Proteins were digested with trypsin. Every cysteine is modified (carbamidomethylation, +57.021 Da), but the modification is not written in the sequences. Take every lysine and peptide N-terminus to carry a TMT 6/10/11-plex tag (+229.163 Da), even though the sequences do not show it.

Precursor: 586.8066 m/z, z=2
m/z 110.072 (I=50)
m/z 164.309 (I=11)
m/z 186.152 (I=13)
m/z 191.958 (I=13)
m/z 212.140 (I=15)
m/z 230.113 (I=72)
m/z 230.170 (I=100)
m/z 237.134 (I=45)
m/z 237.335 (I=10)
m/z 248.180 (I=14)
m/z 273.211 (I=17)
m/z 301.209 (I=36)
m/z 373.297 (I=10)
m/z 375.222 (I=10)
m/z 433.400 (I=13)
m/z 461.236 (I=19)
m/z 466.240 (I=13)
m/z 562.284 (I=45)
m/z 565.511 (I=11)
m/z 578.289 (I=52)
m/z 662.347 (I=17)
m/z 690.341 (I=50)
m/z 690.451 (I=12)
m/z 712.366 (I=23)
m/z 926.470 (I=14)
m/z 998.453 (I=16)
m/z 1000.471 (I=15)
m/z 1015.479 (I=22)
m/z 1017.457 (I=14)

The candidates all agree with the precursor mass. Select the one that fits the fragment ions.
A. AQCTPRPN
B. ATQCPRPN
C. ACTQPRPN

C = ACTQPRPN. Count of matched b and y ions: 3 for A, 3 for B and 6 for C.

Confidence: 98%
Interpreted peaks:
230.113: y2
230.170: whole tag
273.211: a1
301.209: b1
461.236: b2
466.240: y4-NH3
562.284: b3
578.289: p-NH3^2+
662.347: a4
690.341: b4
712.366: y6
926.470: b6-NH3